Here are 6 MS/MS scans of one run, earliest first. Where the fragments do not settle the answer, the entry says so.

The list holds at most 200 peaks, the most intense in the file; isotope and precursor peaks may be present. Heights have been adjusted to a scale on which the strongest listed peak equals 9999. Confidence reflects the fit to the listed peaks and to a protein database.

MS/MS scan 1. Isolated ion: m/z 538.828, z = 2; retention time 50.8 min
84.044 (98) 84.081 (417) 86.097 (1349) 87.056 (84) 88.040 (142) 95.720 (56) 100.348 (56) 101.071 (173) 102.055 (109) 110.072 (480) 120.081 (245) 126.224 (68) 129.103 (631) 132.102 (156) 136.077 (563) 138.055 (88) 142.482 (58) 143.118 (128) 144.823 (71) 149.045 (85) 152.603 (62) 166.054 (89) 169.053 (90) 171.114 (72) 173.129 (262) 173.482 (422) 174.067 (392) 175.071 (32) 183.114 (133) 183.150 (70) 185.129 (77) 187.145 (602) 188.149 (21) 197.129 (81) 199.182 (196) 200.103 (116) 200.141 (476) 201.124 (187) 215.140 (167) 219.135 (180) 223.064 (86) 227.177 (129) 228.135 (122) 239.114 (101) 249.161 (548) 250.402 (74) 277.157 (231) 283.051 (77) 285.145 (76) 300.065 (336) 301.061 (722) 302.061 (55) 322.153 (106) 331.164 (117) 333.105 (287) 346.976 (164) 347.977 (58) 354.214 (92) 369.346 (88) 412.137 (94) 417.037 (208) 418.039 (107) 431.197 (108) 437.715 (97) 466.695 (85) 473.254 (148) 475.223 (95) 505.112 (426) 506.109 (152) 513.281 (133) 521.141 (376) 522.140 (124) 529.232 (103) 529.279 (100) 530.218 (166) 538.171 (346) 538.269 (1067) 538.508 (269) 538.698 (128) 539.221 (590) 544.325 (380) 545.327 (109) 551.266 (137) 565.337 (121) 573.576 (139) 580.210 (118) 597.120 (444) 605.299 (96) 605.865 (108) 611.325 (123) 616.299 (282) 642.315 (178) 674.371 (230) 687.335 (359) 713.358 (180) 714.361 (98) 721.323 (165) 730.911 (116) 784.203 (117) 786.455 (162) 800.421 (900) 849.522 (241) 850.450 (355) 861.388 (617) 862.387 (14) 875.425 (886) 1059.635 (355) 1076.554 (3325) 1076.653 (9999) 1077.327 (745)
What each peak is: nothing assigned
Best match: unassigned

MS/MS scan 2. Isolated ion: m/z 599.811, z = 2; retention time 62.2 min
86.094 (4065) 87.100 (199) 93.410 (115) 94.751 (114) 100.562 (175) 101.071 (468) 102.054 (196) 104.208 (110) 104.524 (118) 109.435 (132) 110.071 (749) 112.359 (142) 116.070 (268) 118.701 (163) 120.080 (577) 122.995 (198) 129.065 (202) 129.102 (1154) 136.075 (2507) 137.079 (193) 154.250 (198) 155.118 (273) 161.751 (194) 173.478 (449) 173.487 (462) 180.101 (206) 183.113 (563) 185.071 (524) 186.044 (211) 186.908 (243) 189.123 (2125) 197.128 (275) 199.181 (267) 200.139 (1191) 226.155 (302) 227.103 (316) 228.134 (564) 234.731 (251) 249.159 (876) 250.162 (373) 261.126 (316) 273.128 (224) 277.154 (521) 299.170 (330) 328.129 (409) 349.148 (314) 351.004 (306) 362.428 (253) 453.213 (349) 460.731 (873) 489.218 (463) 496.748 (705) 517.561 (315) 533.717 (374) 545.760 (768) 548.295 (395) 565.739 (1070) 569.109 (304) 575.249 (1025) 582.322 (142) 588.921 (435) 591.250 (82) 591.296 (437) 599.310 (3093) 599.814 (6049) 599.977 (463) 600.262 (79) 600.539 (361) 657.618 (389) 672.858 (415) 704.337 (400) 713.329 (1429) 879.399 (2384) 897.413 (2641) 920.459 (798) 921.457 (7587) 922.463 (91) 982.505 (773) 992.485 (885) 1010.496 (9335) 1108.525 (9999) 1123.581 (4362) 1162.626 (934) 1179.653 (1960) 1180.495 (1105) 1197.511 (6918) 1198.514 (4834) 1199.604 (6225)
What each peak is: nothing assigned
Best match: unidentified

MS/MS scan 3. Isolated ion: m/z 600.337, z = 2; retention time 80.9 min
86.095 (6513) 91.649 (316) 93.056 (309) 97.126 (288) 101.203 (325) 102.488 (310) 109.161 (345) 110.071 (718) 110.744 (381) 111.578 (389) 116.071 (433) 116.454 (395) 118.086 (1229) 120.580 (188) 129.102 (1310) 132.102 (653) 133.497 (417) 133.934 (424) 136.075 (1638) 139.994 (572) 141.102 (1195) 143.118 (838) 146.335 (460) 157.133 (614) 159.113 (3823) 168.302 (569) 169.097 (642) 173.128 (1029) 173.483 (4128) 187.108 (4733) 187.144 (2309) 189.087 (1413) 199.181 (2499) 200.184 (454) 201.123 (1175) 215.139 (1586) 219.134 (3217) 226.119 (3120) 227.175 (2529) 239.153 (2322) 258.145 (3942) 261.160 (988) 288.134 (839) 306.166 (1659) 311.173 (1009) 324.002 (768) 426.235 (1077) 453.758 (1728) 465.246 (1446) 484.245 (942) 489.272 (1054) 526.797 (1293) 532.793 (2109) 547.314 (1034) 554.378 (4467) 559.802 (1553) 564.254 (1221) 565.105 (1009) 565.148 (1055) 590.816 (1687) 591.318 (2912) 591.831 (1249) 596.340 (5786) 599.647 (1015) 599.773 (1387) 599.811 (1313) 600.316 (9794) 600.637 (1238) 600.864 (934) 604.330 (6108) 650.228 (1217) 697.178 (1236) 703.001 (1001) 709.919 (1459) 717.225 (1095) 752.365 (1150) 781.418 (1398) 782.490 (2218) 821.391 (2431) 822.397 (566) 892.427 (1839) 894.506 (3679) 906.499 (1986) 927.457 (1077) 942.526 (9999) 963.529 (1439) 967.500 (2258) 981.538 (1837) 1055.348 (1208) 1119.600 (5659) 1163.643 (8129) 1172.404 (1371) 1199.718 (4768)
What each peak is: 86.095 immonium L/I, 118.086 y1, 159.113 a2, 169.097 b2-H2O, 187.108 b2, 189.087 ST internal, 201.123 y2-H2O, 219.134 y2, 226.119 PAG internal, 258.145 b3, 306.166 y3, 426.235 b5, 465.246 b6-H2O, 547.314 y6, 596.340 b7, 604.330 y7, 781.418 b10, 894.506 b11, 942.526 y11, 963.529 b12-H2O, 981.538 b12
Best match: SVAPAGLGGALSTV
Chance of being right: 99%

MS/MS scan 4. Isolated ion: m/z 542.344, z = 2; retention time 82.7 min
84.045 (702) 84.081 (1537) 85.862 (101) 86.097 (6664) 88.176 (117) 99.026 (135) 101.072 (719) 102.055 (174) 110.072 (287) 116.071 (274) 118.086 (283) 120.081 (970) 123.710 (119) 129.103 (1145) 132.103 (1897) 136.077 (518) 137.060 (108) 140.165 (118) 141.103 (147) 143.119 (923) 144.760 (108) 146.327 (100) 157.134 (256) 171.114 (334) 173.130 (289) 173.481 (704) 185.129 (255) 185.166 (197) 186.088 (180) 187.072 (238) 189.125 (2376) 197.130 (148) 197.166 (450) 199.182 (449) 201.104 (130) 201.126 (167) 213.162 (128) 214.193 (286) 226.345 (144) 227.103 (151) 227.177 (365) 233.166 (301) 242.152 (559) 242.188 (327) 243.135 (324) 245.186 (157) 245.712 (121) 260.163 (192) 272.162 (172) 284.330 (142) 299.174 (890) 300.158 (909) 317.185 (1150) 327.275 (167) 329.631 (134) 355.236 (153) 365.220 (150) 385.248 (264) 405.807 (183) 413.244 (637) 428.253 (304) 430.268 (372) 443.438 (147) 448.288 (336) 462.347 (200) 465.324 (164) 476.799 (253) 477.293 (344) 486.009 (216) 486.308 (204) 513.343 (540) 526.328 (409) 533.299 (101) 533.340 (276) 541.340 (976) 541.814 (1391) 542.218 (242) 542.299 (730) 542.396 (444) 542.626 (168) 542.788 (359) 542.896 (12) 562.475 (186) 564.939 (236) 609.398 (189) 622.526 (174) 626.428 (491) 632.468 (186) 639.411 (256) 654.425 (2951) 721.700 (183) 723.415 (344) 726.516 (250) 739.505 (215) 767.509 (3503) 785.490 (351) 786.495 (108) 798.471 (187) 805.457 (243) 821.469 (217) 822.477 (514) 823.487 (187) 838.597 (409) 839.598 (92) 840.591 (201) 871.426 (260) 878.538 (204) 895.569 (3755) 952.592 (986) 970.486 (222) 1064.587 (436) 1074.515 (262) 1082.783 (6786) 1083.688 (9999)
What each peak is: 84.045 immonium E-H2O, 84.081 immonium K-NH3, 86.097 immonium L/I, 101.072 immonium Q, 102.055 immonium E, 132.103 y1, 171.114 y2-H2O, 186.088 QG internal, 187.072 GE internal, 189.125 y2, 199.182 IL-CO internal, 214.193 a2, 227.177 IL internal, 242.152 IQ internal, 242.188 b2, 243.135 EI internal, 299.174 y3-H2O, 300.158 y3-NH3, 317.185 y3, 355.236 LIQ internal, 413.244 y4-NH3, 428.253 b4, 430.268 y4, 448.288 b8^2+, 476.799 b9^2+, 526.328 y5-NH3, 533.340 precursor-H2O^2+, 626.428 a6, 639.411 y6-NH3, 654.425 b6, 767.509 b7, 785.490 y7, 786.495 y7 iso1, 878.538 b8-NH3, 895.569 b8, 952.592 b9, 1083.688 precursor
Best match: KIGEILIQGL
Chance of being right: 95%

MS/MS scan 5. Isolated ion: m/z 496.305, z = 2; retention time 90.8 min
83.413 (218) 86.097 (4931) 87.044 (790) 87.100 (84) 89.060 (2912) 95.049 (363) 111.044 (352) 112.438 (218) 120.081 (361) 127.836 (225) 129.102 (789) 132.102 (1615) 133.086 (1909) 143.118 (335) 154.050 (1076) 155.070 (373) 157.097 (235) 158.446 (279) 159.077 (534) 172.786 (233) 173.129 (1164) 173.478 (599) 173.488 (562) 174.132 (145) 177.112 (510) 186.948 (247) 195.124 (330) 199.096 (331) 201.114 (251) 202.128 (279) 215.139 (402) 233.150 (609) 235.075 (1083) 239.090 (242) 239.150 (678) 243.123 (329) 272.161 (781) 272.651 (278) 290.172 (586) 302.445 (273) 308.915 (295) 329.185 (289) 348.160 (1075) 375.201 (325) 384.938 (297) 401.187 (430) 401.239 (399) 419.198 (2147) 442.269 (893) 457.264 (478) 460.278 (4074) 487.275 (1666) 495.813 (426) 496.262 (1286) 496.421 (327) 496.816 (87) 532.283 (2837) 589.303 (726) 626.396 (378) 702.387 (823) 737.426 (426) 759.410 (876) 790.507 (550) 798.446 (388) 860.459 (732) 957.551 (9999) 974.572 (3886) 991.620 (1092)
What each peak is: nothing assigned
Best match: no confident match

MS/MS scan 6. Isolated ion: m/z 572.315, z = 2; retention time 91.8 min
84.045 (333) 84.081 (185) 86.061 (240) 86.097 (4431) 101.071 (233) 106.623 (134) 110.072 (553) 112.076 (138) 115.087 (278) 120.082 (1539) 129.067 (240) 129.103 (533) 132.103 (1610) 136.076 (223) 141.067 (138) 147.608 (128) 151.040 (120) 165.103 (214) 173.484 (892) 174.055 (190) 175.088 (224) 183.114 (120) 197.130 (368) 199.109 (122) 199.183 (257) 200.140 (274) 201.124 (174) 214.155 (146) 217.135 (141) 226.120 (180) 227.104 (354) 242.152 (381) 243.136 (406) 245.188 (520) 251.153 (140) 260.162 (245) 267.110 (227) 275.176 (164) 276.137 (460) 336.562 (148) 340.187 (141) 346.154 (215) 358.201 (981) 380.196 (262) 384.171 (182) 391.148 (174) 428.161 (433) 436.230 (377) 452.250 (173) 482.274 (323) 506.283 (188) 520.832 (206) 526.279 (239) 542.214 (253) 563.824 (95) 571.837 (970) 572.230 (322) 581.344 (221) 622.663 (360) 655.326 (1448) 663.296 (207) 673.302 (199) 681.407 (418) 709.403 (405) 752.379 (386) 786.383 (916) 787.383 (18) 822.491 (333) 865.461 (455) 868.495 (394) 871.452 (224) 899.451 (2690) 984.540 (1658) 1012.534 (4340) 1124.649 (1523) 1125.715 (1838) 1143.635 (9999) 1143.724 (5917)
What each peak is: 84.045 immonium E-H2O, 86.097 immonium L/I, 101.071 immonium Q, 110.072 immonium H, 120.082 immonium F, 132.103 y1, 245.188 y2, 276.137 b2, 380.196 LHE internal, 526.279 b4, 655.326 b5, 752.379 b6, 868.495 y7, 871.452 a7, 899.451 b7, 984.540 a8, 1012.534 b8, 1143.635 precursor
Best match: FQLHEPFLL
Chance of being right: 90%

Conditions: Source organism: Homo sapiens. The study characterises the HLA class I immunopeptidome of an Ewing sarcoma cell line expressing HLA-A*02:01 to find presented epitopes of the tumour-associated antigen LOXHD1. Cells were analysed before and after interferon gamma exposure, and the eluted peptides were fractionated into pools before LC-MS. Sample details: run type: fraction series; strain: SK-N-MC expressing HLA-A*02:01; material: cells; health: Ewing sarcoma; treatment: untreated; extract: HLA class I peptides (bb7.2 immunoprecipitation); fraction: 2. Digestion enzyme: none used. Acquired on Orbitrap Fusion.